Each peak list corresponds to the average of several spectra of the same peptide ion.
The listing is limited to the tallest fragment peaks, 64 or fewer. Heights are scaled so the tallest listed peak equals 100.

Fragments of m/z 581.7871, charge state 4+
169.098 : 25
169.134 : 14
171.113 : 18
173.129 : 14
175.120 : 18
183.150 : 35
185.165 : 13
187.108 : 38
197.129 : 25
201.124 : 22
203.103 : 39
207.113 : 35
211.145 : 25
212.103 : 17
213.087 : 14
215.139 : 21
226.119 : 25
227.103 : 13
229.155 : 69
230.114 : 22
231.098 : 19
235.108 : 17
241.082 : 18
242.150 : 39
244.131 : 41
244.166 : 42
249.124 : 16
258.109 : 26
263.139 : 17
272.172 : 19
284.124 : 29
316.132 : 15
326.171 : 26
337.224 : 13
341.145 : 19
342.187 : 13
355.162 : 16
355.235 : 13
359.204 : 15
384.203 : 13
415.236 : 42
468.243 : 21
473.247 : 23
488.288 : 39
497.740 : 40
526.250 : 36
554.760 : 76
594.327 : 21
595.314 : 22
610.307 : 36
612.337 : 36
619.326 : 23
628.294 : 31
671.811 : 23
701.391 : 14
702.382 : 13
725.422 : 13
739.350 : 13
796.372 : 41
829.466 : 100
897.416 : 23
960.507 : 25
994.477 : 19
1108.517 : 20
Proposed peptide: QLLQELQESFGGPTGEHNSPR 0.99
Modifications: none
Molecular formula: C99H154N30O35
Calculated mass: 2323.1193 Da
Intensity explained: 36%
From protein: Chaperone protein DnaJ (dnaJ, P08622)
Taxon: Escherichia coli
Matched peaks:
175.12,y1
272.17,y2
359.20,y3
473.25,y4
610.31,y5
739.35,y6
796.37,y7
897.42,y8
994.48,y9
497.74,y9++
526.25,y10++
1108.52,y11
554.76,y11++
628.29,y12++
671.81,y13++
242.15,b2
355.24,b3
612.34,b5
725.42,b6
337.22,b3-H2O
594.33,b5-H2O
595.31,b5-NH3
212.10,GGP internal

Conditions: This one is from Escherichia coli. Fragmentation = HCD.